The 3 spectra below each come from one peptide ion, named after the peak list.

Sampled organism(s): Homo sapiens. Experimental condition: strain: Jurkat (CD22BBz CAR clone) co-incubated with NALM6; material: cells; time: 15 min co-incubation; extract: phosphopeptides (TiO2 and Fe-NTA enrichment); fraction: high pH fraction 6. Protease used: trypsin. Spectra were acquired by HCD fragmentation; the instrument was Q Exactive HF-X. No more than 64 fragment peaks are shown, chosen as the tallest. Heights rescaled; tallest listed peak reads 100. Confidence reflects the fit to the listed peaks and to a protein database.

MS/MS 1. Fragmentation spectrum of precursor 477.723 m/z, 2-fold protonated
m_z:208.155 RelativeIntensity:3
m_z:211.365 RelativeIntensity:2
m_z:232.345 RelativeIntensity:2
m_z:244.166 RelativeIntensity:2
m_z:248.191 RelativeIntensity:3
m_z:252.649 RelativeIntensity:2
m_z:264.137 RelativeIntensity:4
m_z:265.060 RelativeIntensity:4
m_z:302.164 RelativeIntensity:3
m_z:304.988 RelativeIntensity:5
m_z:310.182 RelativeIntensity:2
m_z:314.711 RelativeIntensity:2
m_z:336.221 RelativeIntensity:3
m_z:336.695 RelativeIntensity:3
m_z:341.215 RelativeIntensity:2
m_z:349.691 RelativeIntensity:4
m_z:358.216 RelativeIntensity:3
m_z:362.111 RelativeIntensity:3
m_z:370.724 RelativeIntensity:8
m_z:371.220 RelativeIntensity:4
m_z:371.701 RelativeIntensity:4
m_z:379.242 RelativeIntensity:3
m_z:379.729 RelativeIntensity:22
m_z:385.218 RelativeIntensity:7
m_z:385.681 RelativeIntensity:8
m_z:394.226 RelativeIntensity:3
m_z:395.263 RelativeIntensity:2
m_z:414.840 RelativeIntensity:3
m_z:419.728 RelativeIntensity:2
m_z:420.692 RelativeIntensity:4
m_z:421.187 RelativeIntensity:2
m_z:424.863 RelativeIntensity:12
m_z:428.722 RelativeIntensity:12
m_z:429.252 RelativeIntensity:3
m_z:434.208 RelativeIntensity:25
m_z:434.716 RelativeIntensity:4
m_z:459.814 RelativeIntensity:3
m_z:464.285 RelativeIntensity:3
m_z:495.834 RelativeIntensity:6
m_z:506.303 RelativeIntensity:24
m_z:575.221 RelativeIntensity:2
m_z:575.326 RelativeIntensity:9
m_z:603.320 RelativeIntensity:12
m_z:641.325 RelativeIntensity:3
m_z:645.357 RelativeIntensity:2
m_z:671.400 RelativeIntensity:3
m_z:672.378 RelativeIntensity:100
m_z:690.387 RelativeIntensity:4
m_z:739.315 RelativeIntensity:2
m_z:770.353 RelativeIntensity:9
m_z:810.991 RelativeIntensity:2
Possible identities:
1) SPPS[Phospho]PVER[Label:13C(6)] 98%
Peak assignments: 310.18 (y2 +ER[Label:13C(6)]); 506.30 (y4 +PV); 770.35 (y6 +PS[Phospho]); 385.68 (y6(2+)); 434.21 (y7(2+) +P); 575.33 (y5-H3PO4); 672.38 (y6-H3PO4); 336.70 (y6-H3PO4(2+)); 385.22 (y7-H3PO4(2+)); 264.14 (b3-H2O); 265.06 (int. PS[Phospho]); 362.11 (int. PPS[Phospho])

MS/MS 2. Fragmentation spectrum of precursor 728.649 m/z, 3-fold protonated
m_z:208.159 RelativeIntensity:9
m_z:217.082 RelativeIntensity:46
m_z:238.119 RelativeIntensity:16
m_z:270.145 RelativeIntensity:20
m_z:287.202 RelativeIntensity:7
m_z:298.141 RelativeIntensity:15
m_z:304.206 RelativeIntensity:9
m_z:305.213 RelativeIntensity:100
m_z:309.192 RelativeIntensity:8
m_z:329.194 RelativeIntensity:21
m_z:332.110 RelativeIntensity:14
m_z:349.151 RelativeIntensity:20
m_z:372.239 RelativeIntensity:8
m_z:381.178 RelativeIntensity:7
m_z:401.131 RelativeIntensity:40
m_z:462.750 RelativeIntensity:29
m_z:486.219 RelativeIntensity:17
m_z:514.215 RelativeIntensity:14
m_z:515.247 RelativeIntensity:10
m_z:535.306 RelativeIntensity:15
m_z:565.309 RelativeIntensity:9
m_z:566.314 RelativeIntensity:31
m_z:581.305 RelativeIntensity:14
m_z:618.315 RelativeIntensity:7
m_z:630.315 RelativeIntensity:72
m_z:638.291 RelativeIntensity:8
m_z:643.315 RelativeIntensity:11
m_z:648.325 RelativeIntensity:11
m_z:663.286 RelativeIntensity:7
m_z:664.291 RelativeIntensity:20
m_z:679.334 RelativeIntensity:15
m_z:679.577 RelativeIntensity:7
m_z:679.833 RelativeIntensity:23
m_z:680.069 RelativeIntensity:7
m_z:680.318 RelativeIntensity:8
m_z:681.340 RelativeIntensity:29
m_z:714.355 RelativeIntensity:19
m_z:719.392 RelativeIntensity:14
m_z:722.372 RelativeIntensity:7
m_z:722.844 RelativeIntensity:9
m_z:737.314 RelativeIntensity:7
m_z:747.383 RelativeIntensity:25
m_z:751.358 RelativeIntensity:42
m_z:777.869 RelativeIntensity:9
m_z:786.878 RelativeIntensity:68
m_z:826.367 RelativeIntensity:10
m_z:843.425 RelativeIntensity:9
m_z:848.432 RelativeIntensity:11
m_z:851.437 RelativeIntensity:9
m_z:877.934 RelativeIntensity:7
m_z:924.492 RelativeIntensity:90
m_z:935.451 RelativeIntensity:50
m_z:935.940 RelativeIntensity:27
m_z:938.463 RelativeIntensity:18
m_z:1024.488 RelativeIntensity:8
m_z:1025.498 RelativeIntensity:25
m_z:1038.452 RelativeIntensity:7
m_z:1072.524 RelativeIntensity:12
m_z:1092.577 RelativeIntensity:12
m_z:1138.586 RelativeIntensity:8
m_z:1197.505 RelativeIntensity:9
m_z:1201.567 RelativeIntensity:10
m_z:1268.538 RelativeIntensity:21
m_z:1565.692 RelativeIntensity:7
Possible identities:
1) SEDS[Phospho]IAGSGVEHSTPDTEPGK[Label:2H(4)] 98%
Peak assignments: 208.16 (y2 +GK[Label:2H(4)]); 305.21 (y3 +P); 535.31 (y5 +TE); 747.38 (y7 +PD); 848.43 (y8 +T); 1072.52 (y10 +HS); 1201.57 (y11 +E); 679.33 (y13(2+) +GV); 722.84 (y14(2+) +S); 751.36 (y15(2+) +G); 786.88 (y16(2+) +A); 843.43 (y17(2+) +I); 217.08 (b2 +SE); 332.11 (b3 +D); 287.20 (y3-H2O); 777.87 (y16-H2O(2+)); 877.93 (y18-H3PO4(2+)); 401.13 (b4-H3PO4); 514.22 (b5-H3PO4); 679.83 (y13(2+) iso1)

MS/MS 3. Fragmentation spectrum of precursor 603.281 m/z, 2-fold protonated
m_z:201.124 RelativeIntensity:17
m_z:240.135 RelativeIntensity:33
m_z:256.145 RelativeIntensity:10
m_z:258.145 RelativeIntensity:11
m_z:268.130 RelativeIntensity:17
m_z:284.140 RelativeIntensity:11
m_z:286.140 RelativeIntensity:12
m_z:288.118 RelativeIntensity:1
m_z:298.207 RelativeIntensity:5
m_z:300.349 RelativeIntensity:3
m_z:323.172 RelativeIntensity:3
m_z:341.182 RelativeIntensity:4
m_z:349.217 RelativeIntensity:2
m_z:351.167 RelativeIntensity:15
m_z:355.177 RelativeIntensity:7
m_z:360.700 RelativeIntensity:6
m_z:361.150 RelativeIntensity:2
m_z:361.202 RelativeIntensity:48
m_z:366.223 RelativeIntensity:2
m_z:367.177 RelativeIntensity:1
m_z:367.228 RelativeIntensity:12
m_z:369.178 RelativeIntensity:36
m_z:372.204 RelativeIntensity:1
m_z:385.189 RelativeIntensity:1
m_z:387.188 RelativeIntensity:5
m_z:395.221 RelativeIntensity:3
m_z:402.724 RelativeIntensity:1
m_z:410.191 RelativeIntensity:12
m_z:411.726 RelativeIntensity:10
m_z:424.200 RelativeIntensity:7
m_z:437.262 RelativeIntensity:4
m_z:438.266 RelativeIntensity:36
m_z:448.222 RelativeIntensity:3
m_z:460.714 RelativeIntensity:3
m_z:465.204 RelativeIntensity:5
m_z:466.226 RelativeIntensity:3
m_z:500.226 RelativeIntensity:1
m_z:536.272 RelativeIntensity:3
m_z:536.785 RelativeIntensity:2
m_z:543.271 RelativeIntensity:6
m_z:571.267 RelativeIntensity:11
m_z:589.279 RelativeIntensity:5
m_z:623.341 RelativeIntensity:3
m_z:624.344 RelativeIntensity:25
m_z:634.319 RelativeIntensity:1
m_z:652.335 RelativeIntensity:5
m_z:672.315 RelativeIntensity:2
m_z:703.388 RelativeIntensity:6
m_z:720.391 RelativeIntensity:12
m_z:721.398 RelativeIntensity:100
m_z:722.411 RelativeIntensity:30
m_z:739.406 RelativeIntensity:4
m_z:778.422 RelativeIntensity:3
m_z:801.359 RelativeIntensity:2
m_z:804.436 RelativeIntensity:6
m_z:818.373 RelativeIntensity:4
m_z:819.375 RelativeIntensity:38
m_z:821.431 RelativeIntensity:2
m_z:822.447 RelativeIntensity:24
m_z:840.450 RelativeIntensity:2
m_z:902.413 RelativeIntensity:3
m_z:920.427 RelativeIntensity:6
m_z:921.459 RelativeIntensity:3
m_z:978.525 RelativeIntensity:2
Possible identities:
1) EGVTPWAS[Phospho]FK[Label:2H(4)] 99%
Peak assignments: 298.21 (y2 +FK[Label:2H(4)]); 465.20 (y3 +S[Phospho]); 819.38 (y6 +PWA); 410.19 (y6(2+)); 920.43 (y7 +T); 460.71 (y7(2+)); 286.14 (b3 +EGV); 387.19 (b4 +T); 367.23 (y3-H3PO4); 438.27 (y4-H3PO4); 624.34 (y5-H3PO4); 721.40 (y6-H3PO4); 801.36 (y6-H2O); 361.20 (y6-H3PO4(2+)); 822.45 (y7-H3PO4); 902.41 (y7-H2O); 411.73 (y7-H3PO4(2+)); 978.53 (y9-H3PO4); 268.13 (b3-H2O); 369.18 (b4-H2O); 466.23 (b5-H2O); 258.15 (a3); 201.12 (int. VT); 256.15 (int. PW-CO); 284.14 (int. PW); 355.18 (int. PWA); 367.18 (int. TPW-H2O); 385.19 (int. TPW)